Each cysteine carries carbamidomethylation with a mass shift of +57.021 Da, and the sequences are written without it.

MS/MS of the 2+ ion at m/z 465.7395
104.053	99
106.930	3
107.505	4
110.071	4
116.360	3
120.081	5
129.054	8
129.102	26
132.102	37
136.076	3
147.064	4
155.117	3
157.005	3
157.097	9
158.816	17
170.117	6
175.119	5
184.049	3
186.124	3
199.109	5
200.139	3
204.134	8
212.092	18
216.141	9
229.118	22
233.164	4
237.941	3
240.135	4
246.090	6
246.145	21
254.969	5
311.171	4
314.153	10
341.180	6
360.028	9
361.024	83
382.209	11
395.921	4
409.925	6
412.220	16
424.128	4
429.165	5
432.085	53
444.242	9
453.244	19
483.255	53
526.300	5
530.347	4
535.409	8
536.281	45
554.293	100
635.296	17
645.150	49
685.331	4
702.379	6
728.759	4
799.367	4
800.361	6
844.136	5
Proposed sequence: TPAAAAAMNL
How sure: 99%
Chemical formula: C39H67N11O13S
Intensity explained: 51%
Backbone bonds with an ion: 7 of 9
Neutral mass: 929.464 Da
Termini: one end was not made by the enzyme
Ion assignments: 104.053 imm. M, 132.102 y1, 199.109 b2, 229.118 y2-NH3, 240.135 PAA internal, 246.090 MN internal, 246.145 y2, 311.171 PAAA internal, 341.180 b4, 382.209 PAAAA internal, 412.220 b5, 453.244 PAAAAA internal, 483.255 b6, 526.300 a7, 536.281 b7-H2O, 554.293 b7, 685.331 b8, 799.367 b9

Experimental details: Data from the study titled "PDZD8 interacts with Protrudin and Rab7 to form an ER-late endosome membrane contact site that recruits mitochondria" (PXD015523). The origin of the sample is Homo sapiens. Sample details: strain: HCT116; material: cells; treatment: DSP crosslinking; extract: immunoprecipitation, on-bead tryptic digest. The digest was prepared with trypsin. MS used: Q Exactive Plus. The peak lists were processed by MaxQuant, which moves fragments of known charge to their 1+ m/z.